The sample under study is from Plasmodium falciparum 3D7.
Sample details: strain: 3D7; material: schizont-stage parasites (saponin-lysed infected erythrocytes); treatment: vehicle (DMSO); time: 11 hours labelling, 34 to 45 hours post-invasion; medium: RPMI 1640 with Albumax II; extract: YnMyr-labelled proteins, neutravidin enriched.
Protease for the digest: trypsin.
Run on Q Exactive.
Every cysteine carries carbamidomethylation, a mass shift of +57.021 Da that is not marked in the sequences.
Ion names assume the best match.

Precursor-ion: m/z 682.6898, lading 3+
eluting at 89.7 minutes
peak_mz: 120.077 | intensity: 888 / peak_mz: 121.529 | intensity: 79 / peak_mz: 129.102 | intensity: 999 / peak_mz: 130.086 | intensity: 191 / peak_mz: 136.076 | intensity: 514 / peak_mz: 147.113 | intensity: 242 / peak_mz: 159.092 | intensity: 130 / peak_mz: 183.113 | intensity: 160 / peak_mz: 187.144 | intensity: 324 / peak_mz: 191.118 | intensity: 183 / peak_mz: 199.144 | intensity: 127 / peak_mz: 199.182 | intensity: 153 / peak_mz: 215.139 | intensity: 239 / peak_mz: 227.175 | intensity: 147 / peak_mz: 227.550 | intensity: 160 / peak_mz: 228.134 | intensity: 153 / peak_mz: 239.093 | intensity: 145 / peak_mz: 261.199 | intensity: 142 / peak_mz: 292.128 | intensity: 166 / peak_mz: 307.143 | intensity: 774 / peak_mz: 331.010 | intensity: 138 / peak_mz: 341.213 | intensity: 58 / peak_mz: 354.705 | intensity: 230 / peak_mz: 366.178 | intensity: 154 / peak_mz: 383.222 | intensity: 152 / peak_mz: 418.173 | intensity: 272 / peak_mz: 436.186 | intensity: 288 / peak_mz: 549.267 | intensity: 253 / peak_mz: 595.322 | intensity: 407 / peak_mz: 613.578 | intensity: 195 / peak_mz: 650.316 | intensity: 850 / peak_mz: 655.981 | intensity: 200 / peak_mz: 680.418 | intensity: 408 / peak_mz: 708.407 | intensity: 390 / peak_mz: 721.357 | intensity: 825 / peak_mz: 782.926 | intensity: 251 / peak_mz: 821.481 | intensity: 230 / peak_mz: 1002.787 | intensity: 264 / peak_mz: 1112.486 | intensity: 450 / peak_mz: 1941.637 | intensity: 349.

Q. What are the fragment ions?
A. 147.113 y1, 307.143 y2, 436.186 y3, 549.267 y4, 650.316 y5, 721.357 y6, 1112.486 y9, 595.322 b5, 708.407 b6, 354.705 b6(2+), 821.481 b7, 129.102 y1-H2O, 130.086 y1-NH3, 418.173 y3-H2O, 187.144 TL-CO internal, 199.182 II-CO internal, 215.139 TL internal, 227.175 II internal, 366.178 DLH internal

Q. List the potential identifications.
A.
  TKDLHIILDEFATLECK (99%)

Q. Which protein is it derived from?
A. Alkaline phosphatase, putative (PF3D7_0912400, Q8I328), residues 384 to 400.